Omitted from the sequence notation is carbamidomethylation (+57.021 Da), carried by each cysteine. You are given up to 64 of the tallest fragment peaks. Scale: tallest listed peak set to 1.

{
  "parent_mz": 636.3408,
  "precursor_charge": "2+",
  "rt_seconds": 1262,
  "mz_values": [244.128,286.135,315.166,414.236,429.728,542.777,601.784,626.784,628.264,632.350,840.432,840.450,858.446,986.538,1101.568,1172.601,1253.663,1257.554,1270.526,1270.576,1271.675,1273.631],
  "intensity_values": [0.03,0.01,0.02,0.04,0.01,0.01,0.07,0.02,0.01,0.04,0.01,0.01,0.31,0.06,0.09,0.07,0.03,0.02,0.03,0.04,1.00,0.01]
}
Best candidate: VADKPETVWAR 0.99
Modifications: none; Elemental formula: C57H90N16O17; Calculated monoisotopic mass: 1270.6670 Da; Matched intensity: 87%; Cleavages seen: 6 of 10; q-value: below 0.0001; Source protein: Cyclic di-GMP effector protein PopA (popA, A0A0H3C8I4); Residues: 326-336; Taxon: Caulobacter vibrioides; Neutral mass: 1270.667 Da; Order not shown by the fragments: P5-E6, T7-V8, W9-R11
Interpreted peaks: 1271.675 = precursor, 858.446 = y(7), 1101.568 = y(9), 1172.601 = y(10), 986.538 = y(8), 632.350 = y(5), 414.236 = b(4), 315.166 = int. ADK, 840.450 = b(8), 840.432 = y(7)-H2O, 429.728 = y(7) 2+, 286.135 = b(3), 542.777 = y(9)-NH3 2+

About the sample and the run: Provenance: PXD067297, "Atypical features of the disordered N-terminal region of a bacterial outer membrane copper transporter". The sample was obtained from Caulobacter vibrioides NA1000. Sample details: strain: NA1000; medium: PYE. Protease used: trypsin. Data acquired on timsTOF Pro.